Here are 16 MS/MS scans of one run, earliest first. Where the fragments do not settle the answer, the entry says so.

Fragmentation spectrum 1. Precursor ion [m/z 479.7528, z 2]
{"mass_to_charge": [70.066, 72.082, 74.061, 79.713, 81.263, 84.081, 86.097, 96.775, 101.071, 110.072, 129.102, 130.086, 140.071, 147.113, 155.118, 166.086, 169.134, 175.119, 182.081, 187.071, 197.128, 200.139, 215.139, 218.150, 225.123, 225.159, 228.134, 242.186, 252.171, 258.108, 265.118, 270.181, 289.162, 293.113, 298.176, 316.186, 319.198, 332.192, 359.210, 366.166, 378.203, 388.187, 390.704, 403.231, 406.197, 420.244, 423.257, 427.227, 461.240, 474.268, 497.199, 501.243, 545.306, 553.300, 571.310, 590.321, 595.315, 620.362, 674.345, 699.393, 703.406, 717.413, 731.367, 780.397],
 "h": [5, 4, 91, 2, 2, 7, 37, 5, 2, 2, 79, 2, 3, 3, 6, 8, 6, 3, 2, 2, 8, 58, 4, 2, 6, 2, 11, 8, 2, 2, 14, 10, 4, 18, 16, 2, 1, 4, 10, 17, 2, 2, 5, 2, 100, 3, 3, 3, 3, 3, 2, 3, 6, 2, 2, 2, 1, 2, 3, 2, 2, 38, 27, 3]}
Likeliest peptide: [Carbamidomethyl]-GLGEAAANAK (prob. 70%)
Peaks accounted for:
129.10,y1-H2O
200.14,a2
86.10,Imm-L/I
731.37,y8
228.13,b2
84.08,Imm-K-NH3
545.31,y6
332.19,y3
474.27,y5
147.11,y1
674.35,y7
218.15,y2
403.23,y4
258.11,int(GEA)
130.09,y1-NH3

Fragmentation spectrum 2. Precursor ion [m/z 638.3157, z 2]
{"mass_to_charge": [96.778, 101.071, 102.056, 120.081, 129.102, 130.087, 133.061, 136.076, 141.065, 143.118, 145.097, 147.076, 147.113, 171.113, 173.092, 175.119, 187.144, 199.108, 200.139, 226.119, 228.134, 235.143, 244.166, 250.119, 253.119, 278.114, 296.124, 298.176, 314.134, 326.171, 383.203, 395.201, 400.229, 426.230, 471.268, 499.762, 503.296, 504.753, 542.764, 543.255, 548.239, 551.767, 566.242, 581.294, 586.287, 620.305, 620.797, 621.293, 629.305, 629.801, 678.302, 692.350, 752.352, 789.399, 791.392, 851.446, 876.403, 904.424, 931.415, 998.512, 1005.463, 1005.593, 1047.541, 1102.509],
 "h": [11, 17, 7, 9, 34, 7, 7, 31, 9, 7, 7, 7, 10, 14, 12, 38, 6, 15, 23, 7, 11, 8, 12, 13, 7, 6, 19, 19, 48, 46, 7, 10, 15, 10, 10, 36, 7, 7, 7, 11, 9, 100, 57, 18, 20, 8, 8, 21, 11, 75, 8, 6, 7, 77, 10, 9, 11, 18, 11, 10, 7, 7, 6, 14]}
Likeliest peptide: NYFH[Carbamidomethyl]SVAPQR (prob. 70%)
Peaks accounted for:
629.80,p-NH3++
175.12,y1
499.76,y8++
136.08,Imm-Y
581.29,y9++
101.07,Imm-Q
400.23,y3
250.12,a2
629.31,p-H2O++
876.40,b7
471.27,y4
998.51,y8
426.23,y7++
851.45,y7
120.08,Imm-F
383.20,y3-NH3
278.11,b2

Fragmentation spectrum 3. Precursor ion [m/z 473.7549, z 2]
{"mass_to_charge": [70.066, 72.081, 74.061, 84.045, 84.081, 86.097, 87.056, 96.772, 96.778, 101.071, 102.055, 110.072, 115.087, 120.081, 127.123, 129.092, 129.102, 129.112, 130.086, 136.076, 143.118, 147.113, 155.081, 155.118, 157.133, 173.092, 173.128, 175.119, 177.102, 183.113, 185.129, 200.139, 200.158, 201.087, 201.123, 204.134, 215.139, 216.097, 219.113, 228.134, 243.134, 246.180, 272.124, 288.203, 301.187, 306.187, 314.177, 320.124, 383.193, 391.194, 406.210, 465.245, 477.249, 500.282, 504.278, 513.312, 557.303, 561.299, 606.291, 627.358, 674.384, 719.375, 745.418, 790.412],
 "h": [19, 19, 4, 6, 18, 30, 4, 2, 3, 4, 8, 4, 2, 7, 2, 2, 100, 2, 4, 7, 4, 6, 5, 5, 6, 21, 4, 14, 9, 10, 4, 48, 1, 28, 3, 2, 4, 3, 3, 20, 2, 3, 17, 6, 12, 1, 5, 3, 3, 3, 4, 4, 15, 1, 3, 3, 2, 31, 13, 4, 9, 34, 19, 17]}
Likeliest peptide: AEALGLSER picked at isotope +1 (prob. 99%)
Theoretical neutral mass: 944.4927 Da
Share of listed intensity explained: 29%
Peaks accounted for:
561.30,y5
86.10,Imm-L/I
201.09,b2
173.09,a2
745.42,y7
272.12,b3
175.12,y1
674.38,y6
102.06,Imm-E
84.05,Imm-E-H2O
391.19,y3
504.28,y4
129.11,Imm-R

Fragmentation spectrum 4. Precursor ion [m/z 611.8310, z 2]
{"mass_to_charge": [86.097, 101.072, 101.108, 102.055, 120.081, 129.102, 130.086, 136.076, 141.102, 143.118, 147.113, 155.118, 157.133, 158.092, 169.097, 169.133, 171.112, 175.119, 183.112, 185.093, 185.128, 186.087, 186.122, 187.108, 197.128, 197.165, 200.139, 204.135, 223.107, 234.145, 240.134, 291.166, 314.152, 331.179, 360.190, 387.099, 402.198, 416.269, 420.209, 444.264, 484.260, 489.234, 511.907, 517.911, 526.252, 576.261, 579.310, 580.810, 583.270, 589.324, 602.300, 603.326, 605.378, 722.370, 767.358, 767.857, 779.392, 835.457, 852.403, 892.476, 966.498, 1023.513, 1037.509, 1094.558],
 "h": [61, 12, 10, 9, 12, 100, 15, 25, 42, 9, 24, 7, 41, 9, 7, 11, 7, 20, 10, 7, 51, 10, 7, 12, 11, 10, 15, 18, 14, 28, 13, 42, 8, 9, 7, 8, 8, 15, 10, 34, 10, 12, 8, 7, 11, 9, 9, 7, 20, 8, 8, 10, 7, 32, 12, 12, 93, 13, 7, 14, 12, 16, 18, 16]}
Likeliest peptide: KAMLPVYE[Carbamidomethyl]SK (prob. 35%); alternatively KAMLPVYESK[Carbamidomethyl] (prob. 35%)
The site of the modification is ambiguous.
Peaks accounted for (top candidate):
129.10,y1-H2O
779.39,y6
86.10,Imm-L/I
444.26,b4
234.15,y2
136.08,Imm-Y
147.11,y1
583.27,y4
1023.51,y8
1094.56,y9
416.27,a4
130.09,y1-NH3
200.14,b2
892.48,y7
420.21,y3
101.11,a1
183.11,b2-NH3
331.18,b3
314.15,b3-NH3
402.20,y3-H2O
360.19,int(PVY)

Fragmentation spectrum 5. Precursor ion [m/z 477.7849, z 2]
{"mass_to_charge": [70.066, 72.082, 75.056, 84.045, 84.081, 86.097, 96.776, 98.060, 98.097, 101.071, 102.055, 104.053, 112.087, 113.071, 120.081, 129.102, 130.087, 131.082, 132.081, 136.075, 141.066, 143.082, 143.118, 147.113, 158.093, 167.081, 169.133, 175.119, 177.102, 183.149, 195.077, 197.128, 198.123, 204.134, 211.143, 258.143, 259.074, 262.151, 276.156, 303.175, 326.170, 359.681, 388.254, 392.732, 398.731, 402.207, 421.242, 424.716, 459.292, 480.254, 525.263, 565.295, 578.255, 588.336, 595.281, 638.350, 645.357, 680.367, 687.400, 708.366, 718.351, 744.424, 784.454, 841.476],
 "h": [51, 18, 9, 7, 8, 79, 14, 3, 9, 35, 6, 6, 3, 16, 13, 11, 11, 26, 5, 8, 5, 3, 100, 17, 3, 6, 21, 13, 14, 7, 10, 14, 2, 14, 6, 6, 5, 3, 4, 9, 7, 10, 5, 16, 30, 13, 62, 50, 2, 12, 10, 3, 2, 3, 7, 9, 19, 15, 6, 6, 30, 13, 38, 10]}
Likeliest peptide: IPVE[Carbamidomethyl]QALK (prob. 60%)
Peaks accounted for:
86.10,Imm-L/I
421.24,y7++
70.07,Imm-P
101.07,Imm-Q
645.36,y5
72.08,Imm-V
147.11,y1
744.42,y6
129.10,y1-H2O
130.09,y1-NH3
841.48,y7
84.08,Imm-K-NH3
84.05,Imm-Q-NH3
183.15,a2
211.14,b2
459.29,y4

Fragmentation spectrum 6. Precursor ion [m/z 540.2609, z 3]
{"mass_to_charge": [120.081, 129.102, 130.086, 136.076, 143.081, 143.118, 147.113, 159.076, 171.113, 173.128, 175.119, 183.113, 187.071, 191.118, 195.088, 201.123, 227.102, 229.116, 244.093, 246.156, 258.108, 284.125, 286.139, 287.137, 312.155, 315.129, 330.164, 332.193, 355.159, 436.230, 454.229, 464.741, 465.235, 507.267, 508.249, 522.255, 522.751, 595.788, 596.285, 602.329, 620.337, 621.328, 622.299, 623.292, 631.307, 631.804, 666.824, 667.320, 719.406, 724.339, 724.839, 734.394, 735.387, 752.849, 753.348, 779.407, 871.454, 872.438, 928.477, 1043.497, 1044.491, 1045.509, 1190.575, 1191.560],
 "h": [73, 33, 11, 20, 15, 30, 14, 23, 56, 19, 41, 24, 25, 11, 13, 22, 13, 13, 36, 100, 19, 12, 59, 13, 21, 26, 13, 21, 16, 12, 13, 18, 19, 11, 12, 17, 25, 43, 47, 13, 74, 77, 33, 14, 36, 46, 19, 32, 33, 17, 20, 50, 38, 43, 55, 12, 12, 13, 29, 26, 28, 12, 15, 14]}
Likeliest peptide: LGDAAFDGHLNFN[Deamidated]AR (prob. 85%); alternatively LGDAAFDGHLN[Deamidated]FNAR (prob. 10%)
The site of the modification is ambiguous.
Theoretical neutral mass: 1617.7536 Da
Error: +4.5 ppm
Share of listed intensity explained: 52%
Peaks accounted for (top candidate):
246.16,y2
120.08,Imm-F
286.14,b3
171.11,b2
753.35,y14++
596.29,y10++
631.80,y11++
175.12,y1
735.39,y6
244.09,int(GDA)
622.30,y5
667.32,y12++
143.12,a2
1044.49,y9
315.13,int(GDAA)
522.75,y9++
187.07,int(DA)
159.08,int(DA-CO)
724.84,y13++
465.24,y8++
258.11,int(DAA)
143.08,int(AA)
1191.56,y10
623.29,y11-NH3++
872.44,y7
195.09,int(GH)
508.25,y4

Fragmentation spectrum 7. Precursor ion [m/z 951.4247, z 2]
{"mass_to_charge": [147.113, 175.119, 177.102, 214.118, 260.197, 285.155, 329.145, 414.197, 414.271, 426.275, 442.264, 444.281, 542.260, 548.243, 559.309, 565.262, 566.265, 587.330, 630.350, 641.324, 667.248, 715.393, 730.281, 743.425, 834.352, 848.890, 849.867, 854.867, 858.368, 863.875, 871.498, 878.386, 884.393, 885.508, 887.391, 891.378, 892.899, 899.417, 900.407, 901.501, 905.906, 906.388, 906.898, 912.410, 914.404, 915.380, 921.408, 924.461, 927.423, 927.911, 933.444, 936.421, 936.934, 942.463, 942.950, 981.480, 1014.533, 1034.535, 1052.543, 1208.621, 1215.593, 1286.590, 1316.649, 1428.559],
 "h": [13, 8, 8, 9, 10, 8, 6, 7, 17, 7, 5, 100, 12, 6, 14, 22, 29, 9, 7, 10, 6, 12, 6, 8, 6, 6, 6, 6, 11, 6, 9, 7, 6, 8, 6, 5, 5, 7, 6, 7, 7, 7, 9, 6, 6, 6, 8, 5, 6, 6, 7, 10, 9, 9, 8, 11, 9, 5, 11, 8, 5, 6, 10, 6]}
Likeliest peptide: unknown

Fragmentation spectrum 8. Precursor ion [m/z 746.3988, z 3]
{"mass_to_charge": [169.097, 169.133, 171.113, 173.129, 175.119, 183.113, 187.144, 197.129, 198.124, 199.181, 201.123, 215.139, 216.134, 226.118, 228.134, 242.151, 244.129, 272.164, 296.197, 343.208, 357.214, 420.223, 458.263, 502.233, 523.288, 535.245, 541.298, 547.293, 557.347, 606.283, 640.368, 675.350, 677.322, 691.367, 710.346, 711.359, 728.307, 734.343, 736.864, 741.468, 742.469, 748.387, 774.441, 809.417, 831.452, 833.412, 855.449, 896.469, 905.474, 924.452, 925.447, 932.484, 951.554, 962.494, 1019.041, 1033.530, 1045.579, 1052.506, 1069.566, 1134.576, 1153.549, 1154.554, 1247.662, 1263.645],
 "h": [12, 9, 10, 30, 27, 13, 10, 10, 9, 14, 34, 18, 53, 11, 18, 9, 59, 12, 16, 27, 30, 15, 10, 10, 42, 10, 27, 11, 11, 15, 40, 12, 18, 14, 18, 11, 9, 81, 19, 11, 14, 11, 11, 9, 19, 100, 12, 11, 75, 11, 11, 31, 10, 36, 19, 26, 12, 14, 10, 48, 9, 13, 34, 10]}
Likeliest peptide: VTINPALAH[Carbamidomethyl]GISSEVGSIETGK (prob. 20%); alternatively VTINPALAHGISSEVGSIE[Carbamidomethyl]TGK (prob. 15%)
The site of the modification is ambiguous.
Peaks accounted for (top candidate):
905.47,y18++
962.49,y19++
201.12,b2
173.13,a2
1019.04,y20++
296.20,b3-H2O
691.37,y7
183.11,b2-H2O
896.47,y18-H2O++
1069.57,y21++
1263.65,y13

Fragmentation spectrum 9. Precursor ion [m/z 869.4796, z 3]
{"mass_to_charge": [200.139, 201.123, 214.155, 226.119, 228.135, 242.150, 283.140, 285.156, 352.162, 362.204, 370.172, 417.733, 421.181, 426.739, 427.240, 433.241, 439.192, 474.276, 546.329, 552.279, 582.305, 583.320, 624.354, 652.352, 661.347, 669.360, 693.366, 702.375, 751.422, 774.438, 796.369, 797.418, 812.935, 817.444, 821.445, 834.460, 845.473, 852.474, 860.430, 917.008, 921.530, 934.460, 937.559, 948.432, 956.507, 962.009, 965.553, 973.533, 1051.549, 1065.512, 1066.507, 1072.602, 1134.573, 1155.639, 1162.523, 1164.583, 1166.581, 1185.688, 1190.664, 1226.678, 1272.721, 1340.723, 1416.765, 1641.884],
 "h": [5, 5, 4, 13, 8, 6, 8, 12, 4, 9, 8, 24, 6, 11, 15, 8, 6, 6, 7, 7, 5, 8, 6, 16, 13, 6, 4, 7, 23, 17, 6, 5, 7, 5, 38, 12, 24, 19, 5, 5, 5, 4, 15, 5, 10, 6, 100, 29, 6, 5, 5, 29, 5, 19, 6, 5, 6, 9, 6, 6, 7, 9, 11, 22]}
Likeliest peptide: [Carbamidomethyl]-VRNPGAVTLPQGSSLVQAIDLAGGTK (prob. 70%)
Peaks accounted for:
965.55,b9
821.45,y17++
1072.60,y11
973.53,y10
417.73,b8-H2O++
845.47,y9
751.42,b7
1641.88,y17
852.47,b8
774.44,y8
652.35,b6
427.24,b3
937.56,a9
661.35,y7
226.12,int(PQ)
834.46,b8-H2O
1416.77,y15
426.74,b8++
956.51,y10-NH3
362.20,y4
1185.69,y12
370.17,int(PQGS)
283.14,int(PQG)
433.24,y5
228.14,int(VQ)
812.94,y17-NH3++
546.33,y6
702.38,b14-H2O++
1272.72,y13
624.35,b12++
1190.66,b11
242.15,int(LAG)
474.28,b9-H2O++
200.14,int(VQ-CO)
917.01,b18++
201.12,int(VT)

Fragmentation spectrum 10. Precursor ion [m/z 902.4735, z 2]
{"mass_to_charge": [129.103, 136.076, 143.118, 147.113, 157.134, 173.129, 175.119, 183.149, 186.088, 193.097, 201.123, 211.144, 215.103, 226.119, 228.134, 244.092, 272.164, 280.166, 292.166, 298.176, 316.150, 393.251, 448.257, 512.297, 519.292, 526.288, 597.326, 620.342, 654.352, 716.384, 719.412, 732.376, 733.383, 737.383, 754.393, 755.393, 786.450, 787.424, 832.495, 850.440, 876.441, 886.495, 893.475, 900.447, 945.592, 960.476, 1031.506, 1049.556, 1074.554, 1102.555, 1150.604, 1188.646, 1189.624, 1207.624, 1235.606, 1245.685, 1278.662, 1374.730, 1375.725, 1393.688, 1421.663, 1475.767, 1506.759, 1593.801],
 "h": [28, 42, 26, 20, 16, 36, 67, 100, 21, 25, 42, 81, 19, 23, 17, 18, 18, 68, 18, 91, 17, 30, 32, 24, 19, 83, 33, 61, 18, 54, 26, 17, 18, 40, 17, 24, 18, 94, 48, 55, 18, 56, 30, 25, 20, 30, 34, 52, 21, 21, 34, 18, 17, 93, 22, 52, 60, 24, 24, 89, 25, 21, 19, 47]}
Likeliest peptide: [Delta:H(2)C(2)]-ALSIDAGTYVAGFSHLR (prob. 85%)
Theoretical neutral mass: 1802.9315 Da
Error: +0.5 ppm
Share of listed intensity explained: 64%
Peaks accounted for:
183.15,a2
787.42,y7
1207.62,y11
298.18,b3
1393.69,y13
526.29,b5
211.14,b2
280.17,b3-H2O
175.12,y1
1278.66,y12
886.50,y8
716.38,y6
1049.56,y9
1593.80,y15
136.08,Imm-Y
201.12,int(LS)
737.38,b8-H2O
173.13,int(LS-CO)
1150.60,y10
597.33,b6
393.25,b4-H2O
893.48,p-H2O++
900.45,b9-H2O
512.30,y4
755.39,b8
1506.76,y14
654.35,b7
244.09,int(DAG)
1189.62,y11-H2O
228.13,int(VAG)
316.15,int(SID)

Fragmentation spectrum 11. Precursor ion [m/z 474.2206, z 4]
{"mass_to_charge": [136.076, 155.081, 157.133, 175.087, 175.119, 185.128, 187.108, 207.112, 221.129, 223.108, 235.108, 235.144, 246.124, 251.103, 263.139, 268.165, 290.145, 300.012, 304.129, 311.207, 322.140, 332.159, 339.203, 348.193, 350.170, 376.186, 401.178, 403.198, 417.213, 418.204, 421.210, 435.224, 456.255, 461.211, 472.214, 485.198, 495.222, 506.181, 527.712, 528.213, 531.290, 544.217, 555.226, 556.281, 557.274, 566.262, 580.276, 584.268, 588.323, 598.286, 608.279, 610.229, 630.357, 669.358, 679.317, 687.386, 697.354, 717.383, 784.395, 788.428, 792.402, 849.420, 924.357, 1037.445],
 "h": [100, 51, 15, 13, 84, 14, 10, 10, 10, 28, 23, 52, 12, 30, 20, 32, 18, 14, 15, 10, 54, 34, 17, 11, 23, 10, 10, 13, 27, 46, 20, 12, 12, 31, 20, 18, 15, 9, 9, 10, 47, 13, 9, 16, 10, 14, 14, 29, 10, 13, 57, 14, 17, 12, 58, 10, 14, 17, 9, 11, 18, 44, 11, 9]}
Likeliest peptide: YVSYALLAGDASVLQDR plus an iron(III) ion in place of three protons (+52.911 Da), site not determined (prob. 90%)
Peaks accounted for:
136.08,Imm-Y
175.12,y1
322.14,int(SYA)
235.14,a2
531.29,y4
418.20,y3
332.16,b3-H2O
584.27,b5
350.17,b3
421.21,int(VSYA)
263.14,b2
290.15,y2
630.36,y5
717.38,y6
304.13,int(SYA-H2O)
495.22,b4-H2O
566.26,b5-H2O
697.35,b6
435.22,int(SYAL)
669.36,a6
348.19,int(YAL)
788.43,y7
401.18,y3-NH3

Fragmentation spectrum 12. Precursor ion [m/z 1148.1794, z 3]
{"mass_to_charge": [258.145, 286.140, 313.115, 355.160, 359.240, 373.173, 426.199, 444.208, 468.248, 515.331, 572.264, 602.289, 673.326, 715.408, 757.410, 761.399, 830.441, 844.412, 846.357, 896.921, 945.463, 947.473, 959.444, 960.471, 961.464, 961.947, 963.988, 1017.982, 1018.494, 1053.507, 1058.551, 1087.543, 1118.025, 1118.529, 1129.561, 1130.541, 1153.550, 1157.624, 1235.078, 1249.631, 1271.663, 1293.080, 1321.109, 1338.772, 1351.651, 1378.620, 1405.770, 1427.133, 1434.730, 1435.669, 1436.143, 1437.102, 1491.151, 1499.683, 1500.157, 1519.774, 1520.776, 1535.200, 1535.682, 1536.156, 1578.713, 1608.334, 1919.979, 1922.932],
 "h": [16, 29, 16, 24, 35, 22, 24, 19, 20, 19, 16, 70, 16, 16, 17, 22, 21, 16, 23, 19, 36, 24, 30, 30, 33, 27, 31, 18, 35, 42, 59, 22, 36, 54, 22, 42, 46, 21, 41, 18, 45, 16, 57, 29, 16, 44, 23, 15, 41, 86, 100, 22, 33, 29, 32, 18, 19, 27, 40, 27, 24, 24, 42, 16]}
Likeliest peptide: DGLSAQNDGDYAEALENYDEALKLEDNPTDR picked at isotope +1 (prob. 70%); alternatively DGLSAQN[Deamidated]DGDYAEALENYDEALKLEDNPTDR (prob. 30%)
Either deamidation, or the instrument picked a heavier isotope.
Peaks accounted for (top candidate):
602.29,y5
1321.11,y23++
1118.53,y19++ M+1
1153.55,y20++
1271.66,y11
1378.62,y24++
1053.51,y18++
1235.08,y21++
1118.03,y19++
1491.15,y26-NH3++
959.44,y8
286.14,b3
1499.68,y26++
1535.20,y27++
1578.71,y28++
355.16,b4-H2O
426.20,b5-H2O
846.36,y7
1087.54,y9
373.17,b4
444.21,b5
896.92,y15++
1017.98,y17++
258.15,a3
572.26,b6
1427.13,y25-NH3++

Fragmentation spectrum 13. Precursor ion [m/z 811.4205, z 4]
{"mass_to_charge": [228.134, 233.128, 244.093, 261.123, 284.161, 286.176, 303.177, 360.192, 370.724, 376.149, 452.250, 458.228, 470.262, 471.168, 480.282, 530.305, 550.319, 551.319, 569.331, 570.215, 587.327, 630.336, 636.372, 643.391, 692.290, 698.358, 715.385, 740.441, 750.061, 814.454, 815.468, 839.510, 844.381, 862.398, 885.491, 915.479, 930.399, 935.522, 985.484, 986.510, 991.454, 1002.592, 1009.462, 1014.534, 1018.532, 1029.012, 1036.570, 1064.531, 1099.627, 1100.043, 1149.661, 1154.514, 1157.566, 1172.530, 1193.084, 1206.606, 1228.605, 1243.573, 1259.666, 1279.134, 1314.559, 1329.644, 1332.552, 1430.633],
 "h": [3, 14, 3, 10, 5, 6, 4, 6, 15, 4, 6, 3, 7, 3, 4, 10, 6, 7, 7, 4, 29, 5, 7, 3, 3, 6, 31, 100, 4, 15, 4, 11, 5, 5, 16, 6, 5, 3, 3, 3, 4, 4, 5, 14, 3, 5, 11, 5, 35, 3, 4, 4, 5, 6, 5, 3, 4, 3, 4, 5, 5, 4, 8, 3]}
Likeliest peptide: SVVTTVVTAADAAGRFPS[Formyl]QNDLEAVQGNIQR (prob. 75%)
Peaks accounted for:
715.39,y6
587.33,y5
885.49,y8
814.45,y7
1014.53,y9
530.31,y4
569.33,b6-H2O
470.26,b5-H2O
286.18,b3
698.36,y6-NH3
1193.08,y22++
1279.13,y24++
1157.57,y21++
1029.01,y18++
1064.53,y19++
303.18,y2
1228.61,y23++
570.22,int(PS[Formyl]QND)
1100.04,y20++

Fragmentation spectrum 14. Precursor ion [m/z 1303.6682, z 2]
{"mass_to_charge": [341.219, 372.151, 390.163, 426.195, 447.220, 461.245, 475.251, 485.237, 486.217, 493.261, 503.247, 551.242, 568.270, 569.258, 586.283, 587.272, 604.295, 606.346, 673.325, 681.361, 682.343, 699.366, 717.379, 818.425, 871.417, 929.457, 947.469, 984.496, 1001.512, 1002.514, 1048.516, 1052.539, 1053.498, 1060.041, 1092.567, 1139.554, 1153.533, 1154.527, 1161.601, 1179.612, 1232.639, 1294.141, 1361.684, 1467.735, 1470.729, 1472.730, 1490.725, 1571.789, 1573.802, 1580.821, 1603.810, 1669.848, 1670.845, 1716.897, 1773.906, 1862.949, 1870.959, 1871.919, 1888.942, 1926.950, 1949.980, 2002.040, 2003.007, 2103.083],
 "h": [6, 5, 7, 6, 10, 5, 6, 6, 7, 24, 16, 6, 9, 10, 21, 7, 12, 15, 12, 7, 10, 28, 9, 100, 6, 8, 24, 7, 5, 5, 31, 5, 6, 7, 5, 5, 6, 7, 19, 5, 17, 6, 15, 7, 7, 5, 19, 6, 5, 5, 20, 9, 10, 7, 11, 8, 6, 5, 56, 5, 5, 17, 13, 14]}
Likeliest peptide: SSTNLTIN[Deamidated]GLLEEALTEPDIGTTSK picked at isotope +1 (prob. 90%)
Theoretical neutral mass: 2604.3018 Da
Share of listed intensity explained: 71%
Peaks accounted for:
818.43,y8
1888.94,y18
1048.52,y10
699.37,b7-H2O
493.26,y5
947.47,y9
586.28,b6-H2O
1603.81,y15
1490.73,y14
1161.60,y11
2002.04,y19
1232.64,y12
503.25,b5
606.35,y6
1361.68,y13
2103.08,y20
604.30,b6
1773.91,y17
717.38,b7
929.46,y9-H2O
587.27,b6-NH3
1716.90,y16
390.16,b4
984.50,b10-H2O
486.22,b5-NH3
485.24,b5-H2O
871.42,b9-H2O
475.25,y5-H2O
1002.51,b10
372.15,b4-H2O
1871.92,y18-NH3
1001.51,y19++

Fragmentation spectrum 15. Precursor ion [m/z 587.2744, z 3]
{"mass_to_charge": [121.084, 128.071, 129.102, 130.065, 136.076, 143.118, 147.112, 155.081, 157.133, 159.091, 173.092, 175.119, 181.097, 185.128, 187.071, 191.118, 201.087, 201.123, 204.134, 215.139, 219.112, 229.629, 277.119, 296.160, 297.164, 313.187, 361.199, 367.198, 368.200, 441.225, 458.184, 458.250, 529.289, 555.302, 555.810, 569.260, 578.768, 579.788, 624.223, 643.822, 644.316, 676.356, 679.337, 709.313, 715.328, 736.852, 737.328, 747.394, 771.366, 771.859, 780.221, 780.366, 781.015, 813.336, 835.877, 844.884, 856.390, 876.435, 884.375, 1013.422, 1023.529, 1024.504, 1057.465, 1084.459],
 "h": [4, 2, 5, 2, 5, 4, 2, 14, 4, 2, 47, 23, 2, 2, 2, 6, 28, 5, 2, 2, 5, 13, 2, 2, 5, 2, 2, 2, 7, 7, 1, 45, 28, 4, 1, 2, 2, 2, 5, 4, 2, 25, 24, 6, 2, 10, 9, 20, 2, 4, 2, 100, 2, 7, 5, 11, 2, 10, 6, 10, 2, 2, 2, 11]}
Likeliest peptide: unknown

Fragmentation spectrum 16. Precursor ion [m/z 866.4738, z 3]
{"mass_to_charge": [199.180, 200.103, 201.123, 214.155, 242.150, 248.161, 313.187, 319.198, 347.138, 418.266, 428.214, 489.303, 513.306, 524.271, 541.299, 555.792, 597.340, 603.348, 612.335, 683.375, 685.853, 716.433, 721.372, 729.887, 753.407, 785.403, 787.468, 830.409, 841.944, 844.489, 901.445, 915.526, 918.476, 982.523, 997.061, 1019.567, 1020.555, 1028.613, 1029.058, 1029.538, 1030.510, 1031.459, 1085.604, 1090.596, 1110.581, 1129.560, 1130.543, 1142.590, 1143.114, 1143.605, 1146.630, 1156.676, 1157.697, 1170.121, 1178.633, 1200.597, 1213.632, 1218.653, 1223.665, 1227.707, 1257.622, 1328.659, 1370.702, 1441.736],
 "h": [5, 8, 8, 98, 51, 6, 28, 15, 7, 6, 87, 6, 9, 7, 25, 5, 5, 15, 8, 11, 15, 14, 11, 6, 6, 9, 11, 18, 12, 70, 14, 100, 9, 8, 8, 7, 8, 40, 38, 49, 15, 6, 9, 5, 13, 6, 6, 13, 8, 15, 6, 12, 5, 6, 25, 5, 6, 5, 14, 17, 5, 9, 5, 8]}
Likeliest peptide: [Carbamidomethyl]-AIADLPSKEQLM[Oxidation]AQIAGAINAVATK (prob. 40%)
Peaks accounted for:
915.53,y10
214.16,a2
428.21,b4
844.49,y9
242.15,b2
1028.61,y11
1029.06,y20++
313.19,b3
1178.63,y23++
541.30,b5
1227.71,y13
603.35,y6
685.85,b12++
319.20,y3
716.43,y7
1223.67,b11
1110.58,b10
1156.68,y12
841.94,b15++
721.37,b13++
683.38,int(PSKEQL)
787.47,y8
1085.60,y21++
785.40,b14++
513.31,a5
997.06,y20-CH4SO++
1143.11,y22++
982.52,b9
200.10,int(AQ)
201.12,y4-NH3++
1441.74,b13
612.34,b11++
347.14,int(M[Oxidation]AQ)
418.27,y4
248.16,y2
489.30,y5
1146.63,y23-CH4SO++
1170.12,y23-NH3++
1370.70,b12
555.79,b10++

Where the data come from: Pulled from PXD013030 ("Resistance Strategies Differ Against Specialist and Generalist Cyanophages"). Recorded for this sample: organism: Synechococcus; treatment: cyanophage infection. Proteolysis was carried out with trypsin. Setup: Q Exactive, HCD.